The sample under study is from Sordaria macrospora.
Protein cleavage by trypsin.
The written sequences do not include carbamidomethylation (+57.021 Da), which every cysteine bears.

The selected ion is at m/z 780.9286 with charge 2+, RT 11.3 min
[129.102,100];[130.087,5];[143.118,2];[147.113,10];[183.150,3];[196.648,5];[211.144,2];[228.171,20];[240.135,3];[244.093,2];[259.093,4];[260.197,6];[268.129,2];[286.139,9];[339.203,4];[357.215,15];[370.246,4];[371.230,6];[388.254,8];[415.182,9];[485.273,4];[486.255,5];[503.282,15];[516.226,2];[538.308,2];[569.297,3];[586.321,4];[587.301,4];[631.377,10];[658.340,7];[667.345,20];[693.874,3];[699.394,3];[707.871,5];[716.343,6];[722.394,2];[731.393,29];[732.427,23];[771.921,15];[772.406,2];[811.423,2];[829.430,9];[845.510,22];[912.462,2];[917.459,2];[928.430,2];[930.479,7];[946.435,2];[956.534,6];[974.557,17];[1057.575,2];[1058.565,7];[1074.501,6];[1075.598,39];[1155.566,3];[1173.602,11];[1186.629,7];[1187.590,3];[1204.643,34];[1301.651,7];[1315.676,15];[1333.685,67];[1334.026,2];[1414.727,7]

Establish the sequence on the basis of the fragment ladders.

The uncharged mass of the precursor at m/z 780.9286 (2+) is 1559.843 Da.

y series (read from the C-terminus; start 19.018, water plus a proton):
y1 147.113: +128.095 = K
y2 260.197: +113.084 = L/I
y3 388.254: +128.057 = Q
y4 503.282: +115.028 = D
y5 631.377: +128.095 = K
y6 732.427: +101.050 = T
y7 845.510: +113.083 = L/I
y8 974.557: +129.047 = E
y9 1075.598: +101.041 = T
y10 1204.643: +129.045 = E
y11 1333.685: +129.042 = E
Whole peptide (MH+) minus the last y ion: 227.16 = tentatively K + V, order unknown

From the N-terminus, the b series, with one proton (1.007) as its origin:
b2 228.171: +227.164 = tentatively K + V, order unknown
b3 357.215: +129.044 = E
b4 486.255: +129.040 = E
b5 587.301: +101.046 = T
b6 716.343: +129.042 = E
b7 829.430: +113.087 = L/I
b8 930.479: +101.049 = T
b9 1058.565: +128.086 = K
b10 1173.602: +115.037 = D
b11 1301.651: +128.049 = Q
b12 1414.727: +113.076 = L/I
End of the b ladder to MH+ - H2O: 128.11 = K

From these steps alone: [227.164]EETELTKDQLK. Any L could be I.

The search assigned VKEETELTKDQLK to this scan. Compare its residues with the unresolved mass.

VK accounts for the 227.164 gap (calc. 227.163).
Total: 1559.841 Da calculated, 1559.843 Da from the precursor.

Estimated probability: 99%
Assigned peaks: 129.102: y1-H2O, 130.087: y1-NH3, 147.113: y1, 211.144: b2-NH3, 228.171: b2, 244.093: int(DQ), 259.093: int(EE), 260.197: y2, 339.203: b3-H2O, 357.215: b3, 370.246: y3-H2O, 371.230: y3-NH3, 388.254: y3, 485.273: y4-H2O, 486.255: b4, 503.282: y4, 538.308: y9++, 569.297: b5-H2O, 587.301: b5, 631.377: y5, 658.340: y11-H2O++, 667.345: y11++, 707.871: b12++, 716.343: b6, 722.394: y12-H2O++, 731.393: y12++, 732.427: y6, 771.921: parent-H2O++, 772.406: parent-NH3++, 811.423: b7-H2O, 829.430: b7, 845.510: y7, 912.462: b8-H2O, 930.479: b8, 956.534: y8-H2O, 974.557: y8, 1057.575: y9-H2O, 1058.565: b9, 1075.598: y9, 1173.602: b10, 1186.629: y10-H2O, 1204.643: y10, 1301.651: b11, 1315.676: y11-H2O, 1333.685: y11, 1414.727: b12